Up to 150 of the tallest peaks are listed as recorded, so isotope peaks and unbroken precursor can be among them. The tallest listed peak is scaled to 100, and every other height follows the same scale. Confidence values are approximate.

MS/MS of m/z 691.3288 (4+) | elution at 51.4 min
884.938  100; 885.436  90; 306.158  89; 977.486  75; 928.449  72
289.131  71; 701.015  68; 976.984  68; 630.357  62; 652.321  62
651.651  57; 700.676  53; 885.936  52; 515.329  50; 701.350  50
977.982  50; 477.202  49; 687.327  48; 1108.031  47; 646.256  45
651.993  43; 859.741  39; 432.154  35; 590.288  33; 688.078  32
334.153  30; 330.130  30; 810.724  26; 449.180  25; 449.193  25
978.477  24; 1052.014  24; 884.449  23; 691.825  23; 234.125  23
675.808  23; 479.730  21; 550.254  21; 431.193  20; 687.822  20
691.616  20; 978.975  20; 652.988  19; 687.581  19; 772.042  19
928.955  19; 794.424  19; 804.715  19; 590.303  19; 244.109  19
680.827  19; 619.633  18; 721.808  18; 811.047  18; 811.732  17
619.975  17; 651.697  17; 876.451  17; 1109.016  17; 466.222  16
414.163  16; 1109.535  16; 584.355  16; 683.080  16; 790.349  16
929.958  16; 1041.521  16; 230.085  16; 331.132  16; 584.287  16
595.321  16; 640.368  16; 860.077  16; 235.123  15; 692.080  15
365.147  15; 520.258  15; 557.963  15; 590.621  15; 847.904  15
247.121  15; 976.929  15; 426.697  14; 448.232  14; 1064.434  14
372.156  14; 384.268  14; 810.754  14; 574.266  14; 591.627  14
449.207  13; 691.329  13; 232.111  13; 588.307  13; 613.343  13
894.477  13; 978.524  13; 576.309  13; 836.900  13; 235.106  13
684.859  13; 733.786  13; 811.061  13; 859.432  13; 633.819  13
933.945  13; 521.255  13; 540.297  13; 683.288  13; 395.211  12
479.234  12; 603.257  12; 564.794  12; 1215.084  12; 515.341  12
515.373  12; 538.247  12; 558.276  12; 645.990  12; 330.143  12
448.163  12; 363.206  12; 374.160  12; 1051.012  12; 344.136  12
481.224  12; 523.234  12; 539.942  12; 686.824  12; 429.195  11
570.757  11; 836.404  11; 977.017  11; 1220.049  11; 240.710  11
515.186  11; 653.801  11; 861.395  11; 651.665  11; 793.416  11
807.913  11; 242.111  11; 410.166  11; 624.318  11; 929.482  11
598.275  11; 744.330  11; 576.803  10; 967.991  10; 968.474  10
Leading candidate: WFDVDFPSPGPHGGDKETYN(+0.98)NIIR, 0.98
Modifications: deamidation on N20; Theoretical neutral mass: 2761.2772 Da; Precursor error: +3.2 ppm; Intensity explained: 42%; Cleavages seen: 14 of 23; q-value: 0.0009; Protein: Mucin-5AC (MUC5AC, P98088); Taxon: Homo sapiens
Identified fragments: y(4) (515.329) | y(5) (630.357) | y(6) (793.416) | y(7) (894.477) | y(9) 2+ (576.309) | y(10) 2+ (633.819) | y(15) 2+ (836.404) | y(16) 2+ (884.938) | y(16) 3+ (590.288) | y(17) 2+ (928.449) | y(18) 2+ (976.984) | y(18) 3+ (651.651) | y(19) 3+ (700.676) | y(20) 2+ (1108.031) | y(21) 3+ (772.042) | y(22) 2+ (1215.084) | b(2) (334.153) | b(3) (449.180) | y(3)-NH3 (384.268) | y(5)-NH3 (613.343) | y(7)-H2O (876.451) | y(19)-H2O 2+ (1041.521) | b(16)-H2O 2+ (861.395) | b(18)-NH3 2+ (976.929) | a(2) (306.158) | parent-H2O 4+ (686.824) | parent 4+ (691.329) | internal-SPG (242.111) | internal-DVD (330.130) | y(16) 3+ 13C (590.621) | y(19) 3+ 13C (701.015) | y(19) 3+ 13C2 (701.350) | y(15) 2+ 13C (836.900) | y(16) 2+ 13C (885.436) | y(16) 2+ 13C2 (885.936) | y(17) 2+ 13C (928.955) | y(18) 2+ 13C (977.486) | y(18) 2+ 13C2 (977.982) | y(18) 2+ 13C3 (978.477)

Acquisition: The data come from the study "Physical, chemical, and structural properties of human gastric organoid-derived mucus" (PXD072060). Species in the dataset: Homo sapiens and Sus scrofa domesticus. Digest: trypsin. The instrument in this experiment was Bruker Daltonics timsTOF series.